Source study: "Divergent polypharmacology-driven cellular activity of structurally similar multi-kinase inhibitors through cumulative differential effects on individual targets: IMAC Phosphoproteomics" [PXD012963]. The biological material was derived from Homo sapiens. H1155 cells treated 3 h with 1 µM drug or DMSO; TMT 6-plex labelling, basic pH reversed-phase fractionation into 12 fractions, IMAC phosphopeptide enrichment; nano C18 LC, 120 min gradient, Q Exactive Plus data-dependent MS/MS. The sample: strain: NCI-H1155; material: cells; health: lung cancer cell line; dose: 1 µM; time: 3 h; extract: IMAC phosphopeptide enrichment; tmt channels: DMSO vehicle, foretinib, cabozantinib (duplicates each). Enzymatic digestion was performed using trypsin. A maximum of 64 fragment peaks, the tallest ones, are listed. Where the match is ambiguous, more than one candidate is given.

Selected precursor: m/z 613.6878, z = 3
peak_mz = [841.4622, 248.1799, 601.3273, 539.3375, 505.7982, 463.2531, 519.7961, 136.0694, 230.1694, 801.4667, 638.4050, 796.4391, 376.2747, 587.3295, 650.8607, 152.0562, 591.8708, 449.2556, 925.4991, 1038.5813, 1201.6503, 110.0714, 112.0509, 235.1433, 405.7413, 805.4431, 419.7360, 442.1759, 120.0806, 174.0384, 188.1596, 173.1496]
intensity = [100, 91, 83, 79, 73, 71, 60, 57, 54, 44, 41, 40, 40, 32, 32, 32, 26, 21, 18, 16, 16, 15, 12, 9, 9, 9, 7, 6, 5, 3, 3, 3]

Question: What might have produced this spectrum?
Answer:
1. [TMT6plex]-GQS[Phospho]VK[TMT6plex]YVYK[TMT6plex], good

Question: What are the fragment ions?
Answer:
230.1694,intact tag
376.2747,y1
519.7961,b5^2
539.3375,y2
601.3273,b6^2
638.4050,y3
650.8607,b7^2
801.4667,y4
1038.5813,b5
1201.6503,b6

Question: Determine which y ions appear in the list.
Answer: y1, y2, y3 and y4.

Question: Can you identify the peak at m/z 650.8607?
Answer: The peak at m/z 650.8607 is b7^2: the first 7 residues (GQSVKYV), charge 2+.

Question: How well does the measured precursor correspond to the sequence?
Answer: Computed m/z 613.6843, giving +5.6 ppm error.

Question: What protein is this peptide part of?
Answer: RAB6A-GEF complex partner protein 2 (RGP1, Q92546), residues 129 to 137.